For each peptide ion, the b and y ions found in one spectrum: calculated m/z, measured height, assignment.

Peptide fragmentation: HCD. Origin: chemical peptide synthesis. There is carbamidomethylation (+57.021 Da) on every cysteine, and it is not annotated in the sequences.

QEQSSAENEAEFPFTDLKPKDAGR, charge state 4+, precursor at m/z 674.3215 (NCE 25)
175.119 1 y1+
258.108 4 b2+
303.178 6 y3+
322.180 1 y6++
386.167 2 b3+
418.204 1 y4+
442.769 3 y8++
448.914 19 y12+++
473.199 2 b4+
497.937 12 y13+++
500.283 1 y9++
540.951 1 y14+++
550.807 3 y10++
560.231 2 b5+
564.630 4 y15+++
624.341 7 y11++
631.268 6 b6+
643.352 8 y6+
645.658 3 y17+++
672.867 100 y12++
688.673 1 y18+++
712.352 2 y19+++
741.362 2 y20+++
746.401 43 y13++
760.311 9 b7+
770.373 2 y21+++
810.923 35 y14++
813.059 1 y22+++
846.441 34 y15++
874.354 5 b8+
910.963 6 y16++
967.984 3 y17++
1003.396 2 b9+
1074.433 1 b10+
1203.476 5 b11+

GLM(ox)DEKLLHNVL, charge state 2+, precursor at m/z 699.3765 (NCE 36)
132.102 14 y1+
171.113 79 b2+
231.170 19 y2+
318.148 36 b3+
433.175 15 b4+
482.272 62 y4+
527.273 57 b9++
562.218 21 b5+
584.295 86 b10++
595.356 15 y5+
803.397 41 b7+
836.535 23 y7+
916.481 100 b8+
965.578 15 y8+
1053.540 23 b9+
1080.605 17 y9+

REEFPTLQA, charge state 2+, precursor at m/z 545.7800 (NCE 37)
218.114 22 y2+
281.635 1 b4++
286.151 3 b2+
330.161 2 b5++
331.198 3 y3+
380.685 5 b6++
415.194 35 b3+
437.227 1 b7++
529.298 2 y5+
562.262 93 b4+
659.315 3 b5+
760.362 100 b6+
873.446 40 b7+
1001.505 1 b8+

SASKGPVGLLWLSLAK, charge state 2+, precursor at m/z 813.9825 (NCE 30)
147.113 15 y1+
159.076 8 b2+
218.150 18 y2+
246.108 7 b3+
331.234 10 y3+
374.203 17 b4+
418.266 20 y4+
431.225 26 b5+
531.350 12 y5+
548.811 7 b11++
598.874 1 y11++
605.353 1 b12++
627.346 11 b7+
648.869 2 b13++
684.367 4 b8+
691.432 43 y13++
717.429 24 y6+
734.948 41 y14++
770.466 3 y15++
797.452 8 b9+
830.513 16 y7+
910.536 17 b10+
943.598 6 y8+
1000.619 31 y9+
1096.615 7 b11+
1099.687 4 y10+
1196.740 52 y11+
1209.699 6 b12+
1253.762 100 y12+
1296.731 4 b13+
1381.857 3 y13+
1409.815 4 b14+
1480.852 4 b15+

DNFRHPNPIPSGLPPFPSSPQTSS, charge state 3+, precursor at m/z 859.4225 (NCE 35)
106.050 6 y1+
193.082 20 y2+
230.077 3 b2+
294.130 7 y3+
422.188 2 y4+
441.204 100 b7++
489.731 65 b8++
519.241 38 y5+
533.247 13 b4+
546.273 62 b9++
606.273 6 y6+
638.315 3 b11++
666.826 21 b12++
670.306 31 b5+
723.368 33 b13++
767.358 2 b6+
771.894 12 b14++
790.358 20 y8+
820.421 5 b15++
881.401 24 b7+
893.955 15 b16++
942.481 3 b17++
1029.513 4 b19++
1034.479 3 y10+
1091.538 29 b9+
1131.532 24 y11+
1445.728 11 b13+

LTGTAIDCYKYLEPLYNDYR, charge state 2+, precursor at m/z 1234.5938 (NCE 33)
175.119 7 y1+
215.139 4 b2+
338.182 68 y2+
373.208 4 b4+
444.245 15 b5+
453.209 4 y3+
557.329 4 b6+
567.252 7 y4+
672.356 5 b7+
730.315 10 y5+
818.904 1 y12++
832.387 2 b8+
843.400 6 y6+
898.919 8 y13++
940.452 100 y7+
956.433 7 y14++
995.450 2 b9+
1012.975 4 y15++
1048.493 4 y16++
1069.495 32 y8+
1099.017 3 y17++
1123.545 5 b10+
1127.528 10 y18++
1178.052 6 y19++
1182.579 33 y9+
1286.609 10 b11+
1345.642 45 y10+
1399.693 7 b12+
1473.737 17 y11+
1528.735 6 b13+
1636.801 4 y12+
1796.831 1 y13+
1911.858 2 y14+

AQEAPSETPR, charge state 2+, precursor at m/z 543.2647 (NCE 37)
175.119 3 y1+
200.103 54 b2+
272.172 8 y2+
329.146 25 b3+
343.677 14 y6++
373.219 12 y3+
379.196 1 y7++
400.183 2 b4+
502.262 3 y4+
589.294 10 y5+
686.347 100 y6+
757.384 41 y7+
886.427 61 y8+
1014.485 1 y9+

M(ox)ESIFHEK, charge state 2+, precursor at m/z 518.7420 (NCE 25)
147.113 19 y1+
276.155 29 y2+
277.085 69 b2+
280.645 1 y4++
337.187 1 y5++
364.117 19 b3+
380.703 7 y6++
381.168 2 b6++
413.214 33 y3+
445.224 2 y7++
445.689 6 b7++
560.283 55 y4+
624.270 5 b5+
673.367 27 y5+
760.399 100 y6+
761.329 10 b6+
889.441 17 y7+
890.371 7 b7+

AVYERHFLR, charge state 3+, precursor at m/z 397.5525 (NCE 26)
171.113 4 b2+
175.119 3 y1+
286.669 1 y4++
288.203 1 y2+
334.176 1 b3+
364.719 4 y5++
429.241 7 y6++
435.271 2 y3+
510.772 100 y7++
560.307 18 y8++
572.330 2 y4+
619.320 1 b5+

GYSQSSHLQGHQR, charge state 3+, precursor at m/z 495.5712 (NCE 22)
175.119 1 y1+
221.092 15 b2+
303.178 1 y2+
308.124 4 b3+
313.162 1 y5++
369.704 1 y6++
436.183 1 b4+
438.233 1 y7++
481.749 5 y8++
494.728 1 b9++
497.258 2 y4+
523.215 1 b5+
525.265 20 y9++
589.295 13 y10++
625.316 1 y5+
632.811 100 y11++
738.401 1 y6+

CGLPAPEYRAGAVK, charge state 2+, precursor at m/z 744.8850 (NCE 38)
147.113 20 y1+
218.059 100 b2+
246.181 3 y2+
331.143 58 b3+
428.196 2 b4+
495.772 33 y9++
531.291 6 y10++
579.817 6 y11++
636.359 3 y12++
764.441 29 y7+
893.484 2 y8+
990.537 55 y9+
1061.574 15 y10+
1158.627 75 y11+